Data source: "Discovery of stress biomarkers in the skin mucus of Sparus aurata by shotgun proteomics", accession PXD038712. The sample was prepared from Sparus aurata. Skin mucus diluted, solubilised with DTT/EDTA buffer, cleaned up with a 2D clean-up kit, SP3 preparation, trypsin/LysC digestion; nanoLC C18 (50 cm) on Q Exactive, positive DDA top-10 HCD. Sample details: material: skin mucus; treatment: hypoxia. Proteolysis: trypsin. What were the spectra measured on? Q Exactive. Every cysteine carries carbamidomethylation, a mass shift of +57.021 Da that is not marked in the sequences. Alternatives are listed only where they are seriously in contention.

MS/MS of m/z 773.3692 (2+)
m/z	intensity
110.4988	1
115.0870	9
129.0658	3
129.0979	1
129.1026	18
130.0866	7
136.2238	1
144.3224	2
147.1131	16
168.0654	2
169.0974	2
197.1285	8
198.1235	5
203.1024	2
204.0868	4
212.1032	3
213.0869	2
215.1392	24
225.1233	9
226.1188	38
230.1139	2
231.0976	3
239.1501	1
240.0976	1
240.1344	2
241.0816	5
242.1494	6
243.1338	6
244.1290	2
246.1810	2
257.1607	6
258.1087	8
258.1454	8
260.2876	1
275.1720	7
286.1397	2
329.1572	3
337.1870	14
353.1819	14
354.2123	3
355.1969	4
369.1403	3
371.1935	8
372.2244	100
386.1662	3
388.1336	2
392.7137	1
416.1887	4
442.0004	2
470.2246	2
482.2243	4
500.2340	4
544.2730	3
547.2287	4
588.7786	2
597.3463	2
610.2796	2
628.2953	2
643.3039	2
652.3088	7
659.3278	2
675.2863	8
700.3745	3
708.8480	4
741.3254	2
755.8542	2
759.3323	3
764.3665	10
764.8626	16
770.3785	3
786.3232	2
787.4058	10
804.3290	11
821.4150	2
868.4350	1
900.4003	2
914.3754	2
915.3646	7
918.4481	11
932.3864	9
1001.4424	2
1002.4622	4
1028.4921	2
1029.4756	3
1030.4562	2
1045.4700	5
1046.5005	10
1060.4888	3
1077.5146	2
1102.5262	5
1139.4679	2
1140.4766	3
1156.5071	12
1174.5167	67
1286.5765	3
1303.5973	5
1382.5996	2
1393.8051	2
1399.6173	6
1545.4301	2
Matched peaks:
mz,ion
147.1131,y1 +K
275.1720,y2 +Q
372.2244,y3 +P
544.2730,y5 +GD
700.3745,y6 +R
787.4058,y7 +S
918.4481,y8 +M
1046.5005,y9 +Q
1303.5973,y11 +QE
652.3088,y11^2+
708.8480,y12^2+ +L
243.1338,b2 +EL
371.1935,b3 +Q
500.2340,b4 +E
628.2953,b5 +Q
759.3323,b6 +M
1002.4622,b8 +SR
1174.5167,b10 +GD
1399.6173,b12 +PQ
129.1026,y1-18
130.0866,y1-17
257.1607,y2-18
258.1454,y2-17
354.2123,y3-18
355.1969,y3-17
470.2246,y4-17
770.3785,y7-17
1028.4921,y9-18
1029.4756,y9-17
1286.5765,y11-17
643.3039,y11-18^2+
225.1233,b2-18
353.1819,b3-18
482.2243,b4-18
610.2796,b5-18
741.3254,b6-18
1156.5071,b10-18
1382.5996,b12-17
215.1392,a2
764.3665,parent-18^2+
764.8626,parent-17^2+
198.1235,int. PQ-28
213.0869,int. DP
226.1188,int. PQ
230.1139,int. QE-28
240.0976,int. QE-18
242.1494,int. LQ
258.1087,int. QE
329.1572,int. RGD
386.1662,int. QEQ
416.1887,int. SRGD
Candidates, best first:
1. ELQEQMSRGDPQK	99%
Monoisotopic mass: 1544.7253 Da | Intensity explained: 76% | Cleavages seen: 11 of 12 | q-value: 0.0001 | Measured neutral mass: 1544.724 Da | Order not shown by the fragments: G9-D10